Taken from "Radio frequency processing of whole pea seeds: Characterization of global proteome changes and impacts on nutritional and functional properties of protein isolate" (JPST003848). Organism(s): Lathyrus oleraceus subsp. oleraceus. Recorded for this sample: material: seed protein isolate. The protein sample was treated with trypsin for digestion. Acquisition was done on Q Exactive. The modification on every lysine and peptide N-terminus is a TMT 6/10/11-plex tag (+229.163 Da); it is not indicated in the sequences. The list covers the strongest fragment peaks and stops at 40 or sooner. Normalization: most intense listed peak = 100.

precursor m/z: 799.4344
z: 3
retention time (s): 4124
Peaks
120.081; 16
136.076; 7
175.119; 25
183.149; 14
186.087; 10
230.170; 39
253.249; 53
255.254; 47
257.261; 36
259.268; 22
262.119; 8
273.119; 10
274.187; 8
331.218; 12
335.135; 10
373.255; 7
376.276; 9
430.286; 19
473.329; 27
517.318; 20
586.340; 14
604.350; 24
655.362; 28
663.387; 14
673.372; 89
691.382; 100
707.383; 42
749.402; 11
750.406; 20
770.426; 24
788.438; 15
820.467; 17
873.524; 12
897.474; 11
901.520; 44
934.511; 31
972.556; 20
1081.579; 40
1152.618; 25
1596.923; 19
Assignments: y1 +R at 175.119, y2 +V at 274.187, y3 +V at 373.255, y6 +GNY at 707.383, y7 +I at 820.467, y8 +N at 934.511, y9 +F at 1081.579, y10 +A at 1152.618, b1 +T at 331.218, b2 +V at 430.286, b3 +S at 517.318, b4 +S at 604.350, b5 +S at 691.382, b6 +P at 788.438, b7 +I at 901.520, b8 +A at 972.556, b4-H2O at 586.340, b5-H2O at 673.372, b6-H2O at 770.426, a5 at 663.387, a7 at 873.524, int GQ at 186.087, int FN at 262.119, int SGQ at 273.119, int GNY at 335.135, imm(F) at 120.081, imm(Y) at 136.076, tag ion at 230.170
Putative peptide: TVSSSPIASGQAFNIGNYVVR - confident
PTMs: only the fixed ones | Formula: C103[13C]4H171N28[15N]O33 | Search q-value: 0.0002 | Neutral mass: 2395.281 Da